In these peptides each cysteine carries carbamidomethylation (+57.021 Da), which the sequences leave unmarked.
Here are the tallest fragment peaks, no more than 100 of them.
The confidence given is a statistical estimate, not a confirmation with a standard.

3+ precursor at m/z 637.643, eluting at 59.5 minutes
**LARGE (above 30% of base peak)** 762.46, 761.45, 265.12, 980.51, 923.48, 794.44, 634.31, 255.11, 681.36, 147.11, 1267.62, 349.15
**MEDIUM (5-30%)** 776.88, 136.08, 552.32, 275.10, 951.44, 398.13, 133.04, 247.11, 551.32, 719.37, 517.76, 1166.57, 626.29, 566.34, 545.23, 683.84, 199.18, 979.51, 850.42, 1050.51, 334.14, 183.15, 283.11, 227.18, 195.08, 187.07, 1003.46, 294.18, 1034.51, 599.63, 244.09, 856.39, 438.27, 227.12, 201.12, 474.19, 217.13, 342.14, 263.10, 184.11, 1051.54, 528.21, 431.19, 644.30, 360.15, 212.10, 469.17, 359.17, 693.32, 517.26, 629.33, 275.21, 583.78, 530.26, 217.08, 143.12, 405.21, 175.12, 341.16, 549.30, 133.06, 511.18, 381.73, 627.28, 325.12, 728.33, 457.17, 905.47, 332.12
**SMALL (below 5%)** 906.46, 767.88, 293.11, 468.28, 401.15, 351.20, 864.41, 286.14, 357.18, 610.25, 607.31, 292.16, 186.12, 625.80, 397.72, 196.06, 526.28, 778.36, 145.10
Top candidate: NPFDAVTDQELDQYKK - 0.99
Backbone bonds with an ion: 15 of 15
Observed mass: 1909.907 Da
Fragment matches:
| m/z | ion |
|---|---|
| 136.08 | Y immonium |
| 147.11 | y1 |
| 184.11 | a2 |
| 187.07 | internal-DA |
| 195.08 | b2-NH3 |
| 201.12 | internal-VT |
| 212.10 | b2 |
| 217.08 | internal-TD |
| 244.09 | internal-DQ |
| 263.10 | internal-FD |
| 275.21 | y2 |
| 286.14 | internal-DAV |
| 292.16 | internal-YK |
| 334.14 | internal-FDA |
| 341.16 | b3-H2O |
| 342.14 | b3-NH3 |
| 357.18 | internal-LDQ |
| 359.17 | b3 |
| 360.15 | internal-PFD |
| 397.72 | y6 2+ |
| 431.19 | internal-PFDA |
| 438.27 | y3 |
| 457.17 | b4-NH3 |
| 474.19 | b4 |
| 517.26 | y8-H2O 2+ |
| 517.76 | y8-NH3 2+ |
| 526.28 | y8 2+ |
| 528.21 | b5-NH3 |
| 530.26 | internal-PFDAV |
| 545.23 | b5 |
| 549.30 | y4-NH3 |
| 566.34 | y4 |
| 583.78 | y9 2+ |
| 599.63 | y15 3+ |
| 625.80 | y10-NH3 2+ |
| 626.29 | b6-H2O |
| 627.28 | b6-NH3 |
| 634.31 | y10 2+ |
| 644.30 | b6 |
| 681.36 | y5 |
| 683.84 | y11 2+ |
| 719.37 | y12 2+ |
| 728.33 | b7-NH3 |
| 767.88 | y13-H2O 2+ |
| 776.88 | y13 2+ |
| 794.44 | y6 |
| 850.42 | y14 2+ |
| 905.47 | y7-H2O |
| 906.46 | y7-NH3 |
| 923.48 | y7 |
| 1034.51 | y8-NH3 |
| 1051.54 | y8 |
| 1166.57 | y9 |
| 1267.62 | y10 |

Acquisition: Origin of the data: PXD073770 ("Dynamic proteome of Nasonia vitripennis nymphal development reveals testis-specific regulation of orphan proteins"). Species of origin: Nasonia vitripennis. Digestion enzyme: trypsin. The peptides were measured on Q Exactive HF.